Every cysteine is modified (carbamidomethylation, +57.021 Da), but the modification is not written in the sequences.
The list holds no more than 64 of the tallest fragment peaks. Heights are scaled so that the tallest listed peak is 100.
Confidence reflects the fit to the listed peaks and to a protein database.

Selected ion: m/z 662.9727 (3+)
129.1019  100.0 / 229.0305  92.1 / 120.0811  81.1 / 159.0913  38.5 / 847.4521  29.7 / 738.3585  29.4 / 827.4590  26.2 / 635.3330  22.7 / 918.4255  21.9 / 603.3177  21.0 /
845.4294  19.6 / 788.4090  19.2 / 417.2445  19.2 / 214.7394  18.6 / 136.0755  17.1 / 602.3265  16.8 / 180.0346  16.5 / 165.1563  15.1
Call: KFFWEMAEEEGWIRE
Certainty: 90%
Mods: none | Elemental formula: C93H127N21O26S | Mass error: -1.0 ppm | Bond coverage: 4 of 14 | Protein match: Spectrin beta chain, non-erythrocytic 1 (SPTBN1, Q01082) | Protein positions: 642-656 | Species: Homo sapiens | Measured neutral mass: 1985.896 Da
Annotation:
- 417.2445: y3 +IRE
- 603.3177: y4 +W
- 918.4255: y7 +EEG
- 738.3585: b5
- 120.0811: immonium F
- 159.0913: immonium W

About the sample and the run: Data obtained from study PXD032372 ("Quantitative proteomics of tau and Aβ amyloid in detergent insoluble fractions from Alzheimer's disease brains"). The origin of the sample is Homo sapiens. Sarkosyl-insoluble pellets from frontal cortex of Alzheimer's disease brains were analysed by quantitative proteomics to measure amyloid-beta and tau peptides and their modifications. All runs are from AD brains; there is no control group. Digestion of the proteins employed Lys-N. How were the spectra acquired? On Orbitrap Eclipse, using HCD.